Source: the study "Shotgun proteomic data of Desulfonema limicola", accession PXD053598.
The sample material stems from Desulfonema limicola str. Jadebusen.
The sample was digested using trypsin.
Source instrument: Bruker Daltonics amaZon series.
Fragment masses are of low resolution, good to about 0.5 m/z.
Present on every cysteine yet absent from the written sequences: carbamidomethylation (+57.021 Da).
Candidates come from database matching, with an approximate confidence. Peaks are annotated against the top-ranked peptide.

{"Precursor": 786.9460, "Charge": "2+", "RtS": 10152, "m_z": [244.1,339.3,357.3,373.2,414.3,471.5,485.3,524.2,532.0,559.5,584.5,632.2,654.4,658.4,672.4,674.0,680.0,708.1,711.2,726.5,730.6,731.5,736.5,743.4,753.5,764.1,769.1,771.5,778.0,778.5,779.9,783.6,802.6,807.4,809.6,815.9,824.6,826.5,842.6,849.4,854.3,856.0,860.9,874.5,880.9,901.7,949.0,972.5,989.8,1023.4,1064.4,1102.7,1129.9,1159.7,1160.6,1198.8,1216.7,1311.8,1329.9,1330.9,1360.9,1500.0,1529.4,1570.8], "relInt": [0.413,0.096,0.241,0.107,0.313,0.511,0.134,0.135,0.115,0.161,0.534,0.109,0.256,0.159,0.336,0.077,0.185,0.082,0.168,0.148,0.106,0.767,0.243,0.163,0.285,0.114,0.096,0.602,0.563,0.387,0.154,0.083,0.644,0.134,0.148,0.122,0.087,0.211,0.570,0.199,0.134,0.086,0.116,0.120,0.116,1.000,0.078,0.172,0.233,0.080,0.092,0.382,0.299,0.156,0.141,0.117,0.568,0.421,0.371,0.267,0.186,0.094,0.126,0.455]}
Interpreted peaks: 901.7 (y_9), 731.5 (y_7), 802.6 (y_8), 771.5 (b_7), 842.6 (b_8), 1216.7 (b_12), 778.0 (precursor-H2O 2+), 584.5 (y_6), 471.5 (y_5), 1311.8 (b_13-H2O), 244.1 (y_2), 1102.7 (b_10), 1329.9 (b_13), 672.4 (b_6), 414.3 (y_4), 1129.9 (y_11), 753.5 (b_7-H2O), 1330.9 (b_13 13C), 654.4 (b_6-H2O), 357.3 (y_3), 680.0 (y_13 2+), 972.5 (b_9-NH3), 559.5 (b_5), 1159.7 (b_11), 1160.6 (b_11 13C), 730.6 (y_14 2+), 339.3 (y_3-H2O), 824.6 (b_8-H2O)
What it could be:
1. ITNDDIVAFLGGLPK, 99%
Chemical formula: C72H117N17O22
Calculated monoisotopic mass: 1571.8559 Da
Mass error: +13.7 ppm
Share of listed intensity explained: 66%
Backbone bonds with an ion: 12 of 14
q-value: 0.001
Protein's organism: Desulfonema limicola
Order not fixed by the main ion series: N3-D4, P14-K15